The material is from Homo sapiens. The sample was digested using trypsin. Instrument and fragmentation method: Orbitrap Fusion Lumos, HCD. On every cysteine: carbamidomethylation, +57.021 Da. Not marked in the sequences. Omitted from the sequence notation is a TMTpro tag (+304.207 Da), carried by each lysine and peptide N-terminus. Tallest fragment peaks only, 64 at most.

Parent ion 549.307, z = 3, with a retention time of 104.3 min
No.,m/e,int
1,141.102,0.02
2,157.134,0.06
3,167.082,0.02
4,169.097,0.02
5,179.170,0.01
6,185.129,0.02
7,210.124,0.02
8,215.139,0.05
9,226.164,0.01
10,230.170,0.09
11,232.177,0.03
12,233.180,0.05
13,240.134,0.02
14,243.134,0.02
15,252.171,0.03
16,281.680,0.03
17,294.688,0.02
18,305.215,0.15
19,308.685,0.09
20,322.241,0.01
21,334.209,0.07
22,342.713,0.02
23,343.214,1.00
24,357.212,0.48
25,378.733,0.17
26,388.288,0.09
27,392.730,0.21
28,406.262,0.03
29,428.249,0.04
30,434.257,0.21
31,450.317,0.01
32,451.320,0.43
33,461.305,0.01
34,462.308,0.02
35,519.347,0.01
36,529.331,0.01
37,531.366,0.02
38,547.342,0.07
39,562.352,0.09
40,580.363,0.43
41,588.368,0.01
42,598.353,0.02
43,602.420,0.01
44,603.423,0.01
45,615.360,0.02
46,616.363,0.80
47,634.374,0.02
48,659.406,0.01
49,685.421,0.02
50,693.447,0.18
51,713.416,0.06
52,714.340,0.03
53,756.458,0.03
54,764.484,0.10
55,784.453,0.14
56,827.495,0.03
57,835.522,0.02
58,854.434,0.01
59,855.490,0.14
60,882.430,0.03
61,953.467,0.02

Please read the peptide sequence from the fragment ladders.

Precursor record: m/z 549.307 | charge 3+ | neutral mass 1644.899 Da.

y series, read from the C-terminus, beginning at water plus a proton (19.018):
y1 451.320: +432.302 = K(+304.21)
y2 580.363: +129.043 = E
y3 693.447: +113.084 = L/I
y4 764.484: +71.037 = A
y5 835.522: +71.038 = A
The gap from the last y ion to the whole peptide (MH+) is 810.38, which corresponds to a gap that this step does not resolve

For the b series, read from the N-terminus and start from a proton (1.007):
b1 434.257: +433.250 = E with the terminal +304.21
b2 547.342: +113.085 = L/I
b3 714.340: +166.998 = S(+79.97)
b5 882.430: +168.090 = possibly A + P
b6 953.467: +71.037 = A
From the final b ion to the full peptide (MH+, water subtracted): 674.43 = a gap that this step does not resolve

Across the two ladders, b 714.340 to the complement of y 835.522: 97.05 = P

The match is ELS(ph)PAALEK (calculated mass 1644.898 Da). These steps cannot tell L from I.

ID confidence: confident
Peaks accounted for: 141.102 int. PA-CO; 157.134 int. AL-CO; 169.097 int. PA; 185.129 int. AL; 215.139 int. LE-CO; 226.164 y1 2+; 240.134 int. PAA; 243.134 int. LE; 281.680 y2-H2O 2+; 305.215 whole tag; 406.262 a1; 434.257 b1; 451.320 y1; 519.347 a2; 529.331 b2-H2O; 547.342 b2; 562.352 y2-H2O; 580.363 y2; 616.363 b3-H3PO4; 693.447 y3; 713.416 b4-H3PO4; 714.340 b3; 764.484 y4; 784.453 b5-H3PO4; 835.522 y5; 854.434 a5; 855.490 b6-H3PO4; 882.430 b5; 953.467 b6